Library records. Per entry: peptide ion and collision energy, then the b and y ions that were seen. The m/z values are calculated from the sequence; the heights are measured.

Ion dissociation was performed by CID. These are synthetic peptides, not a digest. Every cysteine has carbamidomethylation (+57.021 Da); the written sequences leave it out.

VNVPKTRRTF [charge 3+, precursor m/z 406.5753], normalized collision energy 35
214.1186=210 (b2)
313.1870=50 (b3)
453.2694=949 (y7(2+))
502.8036=999 (y8(2+))
559.8251=909 (y9(2+))

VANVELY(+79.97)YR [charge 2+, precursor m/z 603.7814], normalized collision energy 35
171.1128=10 (b2)
285.1557=400 (b3)
338.1823=200 (y2)
384.2242=440 (b4)
461.7072=20 (y6(2+))
513.2667=310 (b5)
518.7286=569 (y7(2+))
554.2472=140 (y8(2+))
581.2119=759 (y3)
626.3508=180 (b6)
694.2960=999 (y4)
823.3386=909 (y5)
869.3804=100 (b7)
922.4070=450 (y6)
1032.4438=30 (b8)
1036.4500=330 (y7)
1107.4871=30 (y8)

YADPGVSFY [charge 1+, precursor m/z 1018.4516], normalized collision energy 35
350.1347=10 (b3)
504.2089=30 (b5)
603.2773=629 (b6)
669.3243=999 (y6)
690.3093=330 (b7)
784.3512=230 (y7)
837.3777=639 (b8)

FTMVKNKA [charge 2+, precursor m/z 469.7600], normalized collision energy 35
218.1499=20 (y2)
230.6475=60 (y4(2+))
249.1234=200 (b2)
332.1928=60 (y3)
345.7020=230 (y6(2+))
361.1887=10 (b6(2+))
380.1638=40 (b3)
396.2258=200 (y7(2+))
425.2362=140 (b7(2+))
460.2878=999 (y4)
479.2323=30 (b4)
559.3562=200 (y5)
607.3272=10 (b5)
690.3967=450 (y6)
721.3702=20 (b6)
791.4444=50 (y7)

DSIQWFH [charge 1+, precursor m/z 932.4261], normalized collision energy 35
303.1452=130 (y2)
316.1503=30 (b3)
444.2089=140 (b4)
489.2245=370 (y3)
617.2831=140 (y4)
630.2882=460 (b5)
730.3671=130 (y5)
777.3566=679 (b6)
817.3992=999 (y6)

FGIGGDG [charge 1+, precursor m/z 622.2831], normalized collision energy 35
191.0663=40 (y2)
205.0972=40 (b2)
248.0877=20 (y3)
305.1092=250 (y4)
318.1812=140 (b3)
375.2027=190 (b4)
418.1932=430 (y5)
432.2242=180 (b5)
475.2147=110 (y6)
547.2511=999 (b6)

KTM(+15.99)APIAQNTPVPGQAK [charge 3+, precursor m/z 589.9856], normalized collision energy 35
250.6450=20 (y5(2+))
348.7056=140 (y7(2+))
365.2018=40 (b7(2+))
399.2294=20 (y8(2+))
429.2311=50 (b8(2+))
448.2224=50 (b4)
456.2509=20 (y9(2+))
486.2526=60 (b9(2+))
500.2827=270 (y5)
520.2802=20 (y10(2+))
536.7764=999 (b10(2+))
545.2752=20 (b5)
555.7988=20 (y11(2+))
599.3511=20 (y6)
612.3408=20 (y12(2+))
634.8370=110 (b12(2+))
658.3593=80 (b6)
660.8671=10 (y13(2+))
696.4039=819 (y7)
729.3964=80 (b7)
769.9034=20 (y15(2+))
775.9034=30 (b15(2+))
797.4516=60 (y8)
811.4219=100 (b16(2+))
820.4272=10 (y16(2+))
857.4550=60 (b8)
911.4945=30 (y9)
971.4979=70 (b9)
1072.5455=60 (b10)

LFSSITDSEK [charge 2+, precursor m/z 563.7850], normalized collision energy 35
261.1598=280 (b2)
348.1918=70 (b3)
363.1874=40 (y3)
433.7087=20 (y8(2+))
435.2238=10 (b4)
478.2144=60 (y4)
507.2429=50 (y9(2+))
548.3079=90 (b5)
579.2620=230 (y5)
649.3555=20 (b6)
692.3461=70 (y6)
779.3781=130 (y7)
866.4102=999 (y8)
1013.4786=40 (y9)

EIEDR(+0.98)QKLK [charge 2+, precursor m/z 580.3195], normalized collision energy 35
243.1339=110 (b2)
258.6788=10 (y4(2+))
260.1969=250 (y2)
337.2214=100 (y5(2+))
372.1765=60 (b3)
386.6772=50 (b6(2+))
388.2918=120 (y3)
394.7349=90 (y6(2+))
450.7247=260 (b7(2+))
459.2562=440 (y7(2+))
487.2035=360 (b4)
507.2667=80 (b8(2+))
516.3504=999 (y4)
644.2886=10 (b5)
673.4355=490 (y5)
772.3472=50 (b6)
788.4625=300 (y6)
900.4421=220 (b7)
917.5051=390 (y7)
1013.5262=310 (b8)
1030.5891=10 (y8)

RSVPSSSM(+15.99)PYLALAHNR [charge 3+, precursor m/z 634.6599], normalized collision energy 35
289.1619=118 (y2)
341.1932=118 (y6(2+))
343.2088=235 (b3)
424.7002=59 (b8(2+))
426.2208=411 (y3)
473.2266=118 (b9(2+))
497.2579=588 (y4)
527.2936=118 (b5)
527.7933=940 (y9(2+))
554.7582=294 (b10(2+))
601.3110=118 (y10(2+))
610.3420=588 (y5)
611.3002=646 (b11(2+))
646.8188=353 (b12(2+))
681.3791=999 (y6)
701.3577=235 (b7)
703.3608=235 (b13(2+))
738.8794=118 (b14(2+))
780.3854=59 (y14(2+))
794.4631=470 (y7)
807.4089=176 (b15(2+))
848.3931=823 (b8)
864.4303=118 (b16(2+))
873.4356=59 (y16(2+))
957.5265=59 (y8)
1054.5792=470 (y9)
1108.5092=59 (b10)

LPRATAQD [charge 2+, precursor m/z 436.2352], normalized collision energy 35
134.0448=36 (y1)
211.1441=24 (b2)
262.1034=119 (y2)
305.6872=24 (b6(2+))
333.1405=48 (y3)
367.2452=48 (b3)
369.7165=999 (b7(2+))
379.6932=190 (y7(2+))
505.2253=24 (y5)
539.3300=143 (b5)
610.3671=333 (b6)
661.3264=48 (y6)
738.4257=166 (b7)
758.3792=59 (y7)

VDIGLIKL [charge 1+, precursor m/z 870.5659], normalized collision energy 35
260.1969=30 (y2)
328.1867=20 (b3)
373.2809=50 (y3)
385.2082=50 (b4)
486.3650=20 (y4)
498.2922=300 (b5)
543.3865=60 (y5)
611.3763=400 (b6)
656.4705=999 (y6)
739.4713=110 (b7)
771.4974=20 (y7)

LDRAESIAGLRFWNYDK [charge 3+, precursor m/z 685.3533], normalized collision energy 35
262.1397=40 (y2)
385.2194=20 (b3)
425.2031=30 (y3)
457.2405=10 (b9(2+))
539.2460=20 (y4)
585.2991=50 (b5)
591.8331=100 (b11(2+))
635.3224=20 (y10(2+))
665.3673=30 (b12(2+))
672.3311=40 (b6)
725.3253=20 (y5)
735.3804=50 (y12(2+))
758.4070=110 (b13(2+))
785.4152=40 (b7)
799.9017=10 (y13(2+))
815.4285=330 (b14(2+))
835.4203=60 (y14(2+))
856.4523=20 (b8)
872.3937=30 (y6)
896.9601=260 (b15(2+))
913.4738=20 (b9)
954.4736=999 (b16(2+))
1026.5579=10 (b10)